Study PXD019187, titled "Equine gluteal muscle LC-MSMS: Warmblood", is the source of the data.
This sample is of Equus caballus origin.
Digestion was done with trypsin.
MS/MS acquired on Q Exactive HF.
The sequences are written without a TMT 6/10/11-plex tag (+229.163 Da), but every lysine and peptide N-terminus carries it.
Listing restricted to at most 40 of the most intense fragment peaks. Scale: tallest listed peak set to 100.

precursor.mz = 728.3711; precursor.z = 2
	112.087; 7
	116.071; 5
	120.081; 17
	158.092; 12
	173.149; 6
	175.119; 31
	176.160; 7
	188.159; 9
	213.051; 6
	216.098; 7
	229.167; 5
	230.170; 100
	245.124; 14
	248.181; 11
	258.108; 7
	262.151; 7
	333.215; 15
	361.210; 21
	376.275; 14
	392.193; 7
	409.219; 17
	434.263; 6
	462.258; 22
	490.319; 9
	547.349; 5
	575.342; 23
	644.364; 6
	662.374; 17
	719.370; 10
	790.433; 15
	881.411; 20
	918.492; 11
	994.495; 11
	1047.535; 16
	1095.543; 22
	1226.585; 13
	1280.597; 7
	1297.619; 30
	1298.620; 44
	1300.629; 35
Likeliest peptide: MTISQQEFSR
Assignment confidence: firm
Formula: C59[13C]4H103N16[15N]O20S
Calculated mass: 1454.7391 Da
Error: -7.8 ppm
Explained intensity: 69%
Bond coverage: 9 of 9
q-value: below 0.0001
Organism: Equus caballus
Neutral mass: 1454.728 Da
Order not fixed by the main ion series: none
Labelled peaks: 175.12: y(1), 262.15: y(2), 409.22: y(3), 881.41: y(7), 994.50: y(8), 1095.54: y(9), 361.21: b(1), 462.26: b(2), 575.34: b(3), 662.37: b(4), 790.43: b(5), 918.49: b(6), 1047.54: b(7), 158.09: y(1)-NH3, 245.12: y(2)-NH3, 392.19: y(3)-NH3, 644.36: b(4)-H2O, 333.22: a(1), 434.26: a(2), 547.35: a(3), 719.37: precursor-H2O 2+, 216.10: int(SQ), 258.11: int(QE), 112.09: imm. R-NH3, 120.08: imm. F, 230.17: whole tag